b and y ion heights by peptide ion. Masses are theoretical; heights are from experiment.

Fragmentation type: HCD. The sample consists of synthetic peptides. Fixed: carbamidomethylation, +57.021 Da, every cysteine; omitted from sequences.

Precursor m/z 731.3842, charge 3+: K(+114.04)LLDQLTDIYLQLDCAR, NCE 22
762.356 : 100 [y6]
634.298 : 77 [y5]
521.214 : 70 [y4]
659.356 : 65 [b10 2+]
875.440 : 59 [y7]
779.927 : 41 [b12 2+]
577.824 : 40 [b9 2+]
715.898 : 40 [b11 2+]
1038.504 : 40 [y8]
1154.642 : 34 [b9]
1041.557 : 28 [b8]
521.282 : 24 [b8 2+]
1317.705 : 23 [b10]
438.224 : 22 [y7 2+]
519.755 : 22 [y8 2+]
836.469 : 21 [b13 2+]
406.187 : 15 [y3]
381.682 : 12 [y6 2+]
825.483 : 12 [b6]
712.399 : 8 [b5]
1430.789 : 8 [b11]
175.119 : 7 [y1]
463.769 : 6 [b7 2+]
893.983 : 6 [b14 2+]
926.531 : 6 [b7]
246.156 : 5 [y2]
469.313 : 5 [b3]
576.298 : 5 [y9 2+]
1266.615 : 5 [y10]
356.229 : 4 [b2]
413.245 : 3 [b6 2+]
584.340 : 3 [b4]
684.335 : 3 [y11 2+]
1151.588 : 3 [y9]
633.811 : 2 [y10 2+]
973.998 : 2 [b15 2+]
1009.517 : 2 [b16 2+]
1367.662 : 2 [y11]
317.652 : 1 [y5 2+]
740.877 : 1 [y12 2+]
918.962 : 1 [y15 2+]
1558.848 : 1 [b12]

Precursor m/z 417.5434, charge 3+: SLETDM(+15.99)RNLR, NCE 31
525.753 : 100 [y8 2+]
353.195 : 49 [y5 2+]
461.232 : 27 [y7 2+]
201.123 : 24 [b2]
175.119 : 22 [y1]
402.246 : 12 [y3]
582.296 : 10 [y9 2+]
288.203 : 7 [y2]
279.677 : 5 [y4 2+]
410.708 : 5 [y6 2+]

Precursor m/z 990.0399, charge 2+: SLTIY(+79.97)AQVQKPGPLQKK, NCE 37
767.477 : 100 [y7]
302.171 : 32 [b3]
895.572 : 26 [y8]
1122.699 : 22 [y10]
1321.795 : 20 [y12]
201.123 : 17 [b2]
1023.631 : 13 [y9]
1250.758 : 12 [y11]
613.403 : 10 [y5]
670.425 : 10 [y6]
658.285 : 8 [b5]
275.208 : 7 [y2]
403.266 : 5 [y3]
415.255 : 5 [b4]
1564.825 : 5 [y13]
729.322 : 4 [b6]
889.982 : 4 [y15 2+]
661.401 : 3 [y12 2+]
782.916 : 3 [y13 2+]
857.380 : 3 [b7]
956.449 : 3 [b8]
147.113 : 2 [y1]

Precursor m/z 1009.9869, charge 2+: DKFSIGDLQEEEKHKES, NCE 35
391.198 : 100 [b3]
244.129 : 84 [b2]
500.246 : 82 [y4]
363.187 : 79 [y3]
478.230 : 52 [b4]
1428.660 : 40 [y12]
763.362 : 39 [b7]
628.341 : 36 [y5]
892.944 : 30 [b15 2+]
591.314 : 29 [b5]
888.426 : 28 [y15 2+]
1256.612 : 24 [y10]
757.384 : 22 [y6]
771.376 : 20 [y13 2+]
814.892 : 20 [y14 2+]
952.473 : 19 [y16 2+]
886.427 : 18 [y7]
957.466 : 18 [b16 2+]
1015.469 : 18 [y8]
648.335 : 11 [b6]
1143.528 : 10 [y9]
714.834 : 9 [y12 2+]
1133.547 : 8 [b10]
1541.744 : 8 [y13]
1004.505 : 7 [b9]
1371.639 : 7 [y11]
628.810 : 5 [y10 2+]
1628.776 : 4 [y14]

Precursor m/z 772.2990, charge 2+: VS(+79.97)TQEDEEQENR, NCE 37
919.375 : 100 [y7]
1048.418 : 99 [y8]
804.348 : 80 [y6]
675.306 : 48 [y5]
546.263 : 42 [y4]
289.162 : 41 [y2]
1176.476 : 24 [y9]
418.204 : 23 [y3]
175.119 : 21 [y1]
1277.524 : 8 [y10]

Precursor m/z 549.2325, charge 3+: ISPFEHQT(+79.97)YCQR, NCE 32
626.271 : 100 [y4]
723.287 : 89 [y10 2+]
201.123 : 66 [b2]
175.119 : 37 [y1]
463.208 : 37 [y3]
536.705 : 26 [y7 2+]
766.803 : 25 [y11 2+]
303.178 : 15 [y2]
601.226 : 12 [y8 2+]

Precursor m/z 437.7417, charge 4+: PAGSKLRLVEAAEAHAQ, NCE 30
526.317 : 100 [b10 2+]
561.835 : 91 [b11 2+]
555.252 : 80 [y5]
426.210 : 56 [y4]
355.172 : 38 [y3]
626.289 : 34 [y6]
461.795 : 29 [b9 2+]
169.097 : 26 [b2]
597.354 : 20 [b12 2+]
374.893 : 17 [b11 3+]
351.213 : 16 [b10 3+]
147.076 : 15 [y1]
412.261 : 11 [b8 2+]
218.114 : 10 [y2]
226.119 : 10 [b3]
355.719 : 10 [b7 2+]
554.330 : 9 [b6]
697.326 : 9 [y7]
313.648 : 8 [y6 2+]
313.151 : 7 [b4]
661.875 : 6 [b13 2+]
308.199 : 5 [b9 3+]
550.969 : 4 [y16 3+]
1051.626 : 4 [b10]
441.246 : 2 [b5]

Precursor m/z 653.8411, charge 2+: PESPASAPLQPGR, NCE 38
667.389 : 100 [y6]
993.548 : 89 [y10]
227.103 : 74 [b2]
825.458 : 54 [y8]
1080.580 : 46 [y11]
314.135 : 45 [b3]
329.193 : 41 [y3]
896.495 : 35 [y9]
738.426 : 29 [y7]
1209.622 : 13 [y12]
175.119 : 11 [y1]
457.252 : 8 [y4]
334.198 : 6 [y6 2+]
497.277 : 5 [y10 2+]
570.336 : 5 [y5]
482.225 : 2 [b5]
640.294 : 1 [b7]

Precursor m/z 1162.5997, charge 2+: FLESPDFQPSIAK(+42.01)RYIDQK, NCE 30
1360.758 : 100 [y11]
275.171 : 43 [y2]
924.486 : 40 [y15 2+]
261.160 : 39 [b2]
390.202 : 35 [b3]
968.002 : 33 [y16 2+]
964.441 : 20 [b8]
1063.589 : 20 [y8]
818.446 : 15 [y13 2+]
836.383 : 14 [b7]
1032.523 : 14 [y17 2+]
689.314 : 12 [b6]
1488.817 : 12 [y12]
477.234 : 11 [b4]
1847.965 : 11 [y15]
1635.885 : 10 [y13]
992.552 : 9 [y7]
680.883 : 6 [y11 2+]
822.447 : 6 [y6]
1089.547 : 5 [b18 2+]
503.282 : 3 [y4]